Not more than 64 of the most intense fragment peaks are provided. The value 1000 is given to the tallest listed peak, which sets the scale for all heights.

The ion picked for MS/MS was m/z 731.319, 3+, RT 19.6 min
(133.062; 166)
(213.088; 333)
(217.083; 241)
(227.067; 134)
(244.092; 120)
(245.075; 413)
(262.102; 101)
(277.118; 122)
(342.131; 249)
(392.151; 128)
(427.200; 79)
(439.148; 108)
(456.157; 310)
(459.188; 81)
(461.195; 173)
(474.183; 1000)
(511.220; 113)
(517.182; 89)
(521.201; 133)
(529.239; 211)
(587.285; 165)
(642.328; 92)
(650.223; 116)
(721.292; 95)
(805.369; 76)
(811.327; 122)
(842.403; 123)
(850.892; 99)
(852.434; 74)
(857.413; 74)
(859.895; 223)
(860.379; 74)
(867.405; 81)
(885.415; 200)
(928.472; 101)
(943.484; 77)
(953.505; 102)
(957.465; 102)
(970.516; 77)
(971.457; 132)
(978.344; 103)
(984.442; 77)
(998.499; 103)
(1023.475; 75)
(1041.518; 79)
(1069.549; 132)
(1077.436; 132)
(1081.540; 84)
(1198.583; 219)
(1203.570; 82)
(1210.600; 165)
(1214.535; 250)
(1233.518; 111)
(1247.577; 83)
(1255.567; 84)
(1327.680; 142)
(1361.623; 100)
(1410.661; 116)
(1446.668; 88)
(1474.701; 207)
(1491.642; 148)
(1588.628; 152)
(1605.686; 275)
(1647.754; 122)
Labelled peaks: {"133.062": "y1", "213.088": "int PD", "217.083": "a2", "227.067": "b2-H2O", "244.092": "y2-H2O", "245.075": "b2", "262.102": "y2", "277.118": "int EF", "342.131": "int PDE", "392.151": "b3", "456.157": "y4-H2O", "474.183": "y4", "521.201": "b4", "529.239": "int REEN", "587.285": "y5", "650.223": "b5", "721.292": "b6", "850.892": "b14-H2O++", "859.895": "b14++", "978.344": "b8", "1077.436": "b9", "1214.535": "y10", "1233.518": "b10", "1491.642": "b12", "1588.628": "b13-NH3", "1605.686": "b13"}
Suggested sequence: DEFEEAEQVREENLPDEN
Reliability: confident, 99%
Runners-up: none in contention
Mods: none
Backbone bonds with an ion: 13 of 17
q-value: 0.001
Protein match: Golgi integral membrane protein 4 (GOLIM4, O00461)
Protein positions: 560-577
Species: Homo sapiens
Residues whose order the peaks leave open: D1-E2, E7-Q8, P15-D16

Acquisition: The sample was obtained from Homo sapiens. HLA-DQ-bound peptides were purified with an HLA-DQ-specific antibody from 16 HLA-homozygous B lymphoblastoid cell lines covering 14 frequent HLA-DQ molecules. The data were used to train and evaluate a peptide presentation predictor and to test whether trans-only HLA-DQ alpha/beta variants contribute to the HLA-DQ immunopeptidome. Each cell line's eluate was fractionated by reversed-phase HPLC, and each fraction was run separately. Recorded for this sample: run type: fraction series; strain: IHW09093; material: HLA-homozygous B lymphoblastoid cells; medium: RPMI with 15% fetal bovine serum and sodium pyruvate; extract: HLA-DQ-bound peptides (SPVL3 antibody affinity eluate); fraction: RP-HPLC fraction 20. The workflow contained no protease digestion step. Note that the instrument was TripleTOF 5600.